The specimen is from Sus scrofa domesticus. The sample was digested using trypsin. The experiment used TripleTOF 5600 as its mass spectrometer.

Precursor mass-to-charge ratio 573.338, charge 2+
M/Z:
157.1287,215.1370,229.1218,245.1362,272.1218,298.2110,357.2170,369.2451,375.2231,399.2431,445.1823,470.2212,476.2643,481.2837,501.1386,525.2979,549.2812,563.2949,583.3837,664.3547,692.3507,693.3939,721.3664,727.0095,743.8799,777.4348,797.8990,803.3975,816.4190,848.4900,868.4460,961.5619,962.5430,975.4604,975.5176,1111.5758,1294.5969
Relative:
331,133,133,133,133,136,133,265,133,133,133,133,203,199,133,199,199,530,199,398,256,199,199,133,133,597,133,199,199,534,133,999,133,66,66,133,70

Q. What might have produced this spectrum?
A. AILALTSTLDK [high, 90%]

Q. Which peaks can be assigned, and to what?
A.
int(LT): 215.1370
b3: 298.2110
y3-H2O: 357.2170
b4: 369.2451
y3: 375.2231
y4: 476.2643
y9²⁺: 481.2837
y5: 563.2949
b6: 583.3837
y6: 664.3547
y7: 777.4348
y9: 961.5619